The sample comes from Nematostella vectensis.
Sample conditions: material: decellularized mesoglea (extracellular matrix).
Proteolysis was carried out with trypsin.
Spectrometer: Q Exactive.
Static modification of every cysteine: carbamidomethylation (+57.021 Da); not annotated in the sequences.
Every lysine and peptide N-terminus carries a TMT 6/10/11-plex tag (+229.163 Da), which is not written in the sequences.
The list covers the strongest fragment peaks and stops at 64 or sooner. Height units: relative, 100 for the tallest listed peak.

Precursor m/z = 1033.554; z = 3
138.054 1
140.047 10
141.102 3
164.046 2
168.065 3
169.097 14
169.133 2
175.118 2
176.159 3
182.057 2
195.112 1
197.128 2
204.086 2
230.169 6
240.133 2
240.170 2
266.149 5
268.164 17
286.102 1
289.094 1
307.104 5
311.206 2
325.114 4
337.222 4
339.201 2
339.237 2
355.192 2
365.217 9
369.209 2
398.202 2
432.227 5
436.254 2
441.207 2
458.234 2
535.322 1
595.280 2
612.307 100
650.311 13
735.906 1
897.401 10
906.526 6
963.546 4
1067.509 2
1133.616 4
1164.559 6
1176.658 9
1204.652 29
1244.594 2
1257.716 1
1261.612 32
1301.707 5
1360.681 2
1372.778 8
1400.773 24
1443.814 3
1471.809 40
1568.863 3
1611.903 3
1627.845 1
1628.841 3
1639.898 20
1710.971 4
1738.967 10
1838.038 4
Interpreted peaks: nothing assigned
Match: no confident match
Measured neutral mass: 3097.640 Da